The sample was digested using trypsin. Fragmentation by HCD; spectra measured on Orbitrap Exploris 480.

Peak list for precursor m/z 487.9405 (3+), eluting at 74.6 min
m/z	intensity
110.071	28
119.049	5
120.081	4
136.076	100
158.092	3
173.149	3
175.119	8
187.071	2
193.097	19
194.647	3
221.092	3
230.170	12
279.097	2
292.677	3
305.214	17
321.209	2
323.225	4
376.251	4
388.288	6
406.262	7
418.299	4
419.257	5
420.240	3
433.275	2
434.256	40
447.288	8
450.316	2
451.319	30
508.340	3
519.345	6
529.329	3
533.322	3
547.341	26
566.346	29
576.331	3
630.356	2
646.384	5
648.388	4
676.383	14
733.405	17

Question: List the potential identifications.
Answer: [+304.2071]-ELEGYDK[+304.2071] - very high, 99%

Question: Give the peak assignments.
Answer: 136.08: immonium Y; 434.26: b1; 451.32: y1; 566.35: y2; 547.34: b2; 193.10: internal-GY-CO; 305.21: intact tag; 733.41: b4; 676.38: b3; 406.26: a1; 519.35: a2; 648.39: a3; 221.09: internal-GY; 529.33: b2-H2O; 187.07: internal-EG; 279.10: internal-YD